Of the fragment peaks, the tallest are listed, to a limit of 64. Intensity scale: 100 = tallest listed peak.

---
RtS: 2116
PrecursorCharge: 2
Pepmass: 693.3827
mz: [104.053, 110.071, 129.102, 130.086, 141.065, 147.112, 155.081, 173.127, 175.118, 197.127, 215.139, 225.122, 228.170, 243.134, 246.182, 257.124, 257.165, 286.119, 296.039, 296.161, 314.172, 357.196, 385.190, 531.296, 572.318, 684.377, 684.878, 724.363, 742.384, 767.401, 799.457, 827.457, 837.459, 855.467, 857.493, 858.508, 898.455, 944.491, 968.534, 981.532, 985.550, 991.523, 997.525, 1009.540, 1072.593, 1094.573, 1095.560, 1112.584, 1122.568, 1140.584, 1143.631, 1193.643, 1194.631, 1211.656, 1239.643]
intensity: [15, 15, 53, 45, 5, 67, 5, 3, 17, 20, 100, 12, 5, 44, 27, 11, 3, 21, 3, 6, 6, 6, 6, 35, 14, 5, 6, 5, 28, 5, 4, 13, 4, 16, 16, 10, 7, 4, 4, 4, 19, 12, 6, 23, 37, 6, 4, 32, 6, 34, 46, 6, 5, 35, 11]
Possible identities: {"ELASQGRIPGMVK": "99%"}
PTMs: none
Molecular formula: C59H104N18O18S
Error: +0.8 ppm
Annotation:
104.053,Imm-M
129.102,y1-H2O
130.086,y1-NH3
147.112,y1
155.081,int. PG
215.139,a2
225.122,b2-H2O
228.170,y2-H2O
243.134,b2
246.182,y2
286.119,int. PGM
296.161,b3-H2O
314.172,b3
385.190,int. PGMV
531.296,y5
572.318,y11²⁺
684.377,p-H2O²⁺
684.878,p-H2O²⁺ iso1
742.384,b7
837.459,b8-H2O
855.467,b8
857.493,y8
968.534,y9-NH3
985.550,y9
991.523,b10-H2O
1009.540,b10
1072.593,y10
1112.584,a11
1122.568,b11-H2O
1140.584,b11
1143.631,y11
1211.656,a12
1239.643,b12

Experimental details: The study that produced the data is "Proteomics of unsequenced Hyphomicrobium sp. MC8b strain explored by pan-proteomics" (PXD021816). Source species: Hyphomicrobium sp. MC8b. Differential label-free shotgun proteomics of the unsequenced dichloromethane-degrading bacterium Hyphomicrobium sp. MC8b grown with dichloromethane or methanol as sole carbon source (five biological replicates each in the study), searched against a pan-proteome database of 13 Hyphomicrobium genomes. The aim was to identify proteins needed for dichloromethane degradation, notably the DcmA dehalogenase. The protein sample was treated with trypsin for digestion. The mass spectrometer was Q Exactive HF.